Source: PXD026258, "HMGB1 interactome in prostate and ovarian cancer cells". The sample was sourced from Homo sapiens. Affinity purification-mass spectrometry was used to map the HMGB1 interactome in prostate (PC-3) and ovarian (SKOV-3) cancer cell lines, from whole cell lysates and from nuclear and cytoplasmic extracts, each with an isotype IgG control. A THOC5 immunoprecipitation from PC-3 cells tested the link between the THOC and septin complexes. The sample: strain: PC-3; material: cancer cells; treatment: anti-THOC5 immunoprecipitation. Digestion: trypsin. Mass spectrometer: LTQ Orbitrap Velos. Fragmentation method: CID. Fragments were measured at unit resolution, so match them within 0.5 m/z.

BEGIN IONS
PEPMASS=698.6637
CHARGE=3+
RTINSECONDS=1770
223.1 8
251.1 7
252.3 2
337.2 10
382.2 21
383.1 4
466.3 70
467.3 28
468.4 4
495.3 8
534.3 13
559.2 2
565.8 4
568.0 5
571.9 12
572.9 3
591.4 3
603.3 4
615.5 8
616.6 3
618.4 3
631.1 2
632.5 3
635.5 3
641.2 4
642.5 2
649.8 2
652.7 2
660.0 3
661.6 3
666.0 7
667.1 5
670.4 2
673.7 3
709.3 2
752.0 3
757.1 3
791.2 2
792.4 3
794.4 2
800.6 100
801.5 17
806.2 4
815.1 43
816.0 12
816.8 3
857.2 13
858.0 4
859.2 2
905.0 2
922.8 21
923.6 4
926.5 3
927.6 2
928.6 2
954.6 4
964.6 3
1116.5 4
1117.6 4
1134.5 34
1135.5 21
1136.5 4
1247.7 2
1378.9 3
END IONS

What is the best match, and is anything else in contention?
SYMIPENEFHHKDPPPR - confident, 99%

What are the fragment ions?
y(4): 466.3
y(6): 709.3
y(12) 2+: 752.0
y(13) 2+: 800.6
y(13) 3+: 534.3
y(14) 2+: 857.2
y(14) 3+: 571.9
y(15) 2+: 922.8
y(15) 3+: 615.5
b(2): 251.1
b(3): 382.2
b(4): 495.3
b(8): 964.6
b(13) 2+: 815.1
a(2): 223.1
b(3) iso1: 383.1
y(4) iso1: 467.3

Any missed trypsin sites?
The count is 1, after K12.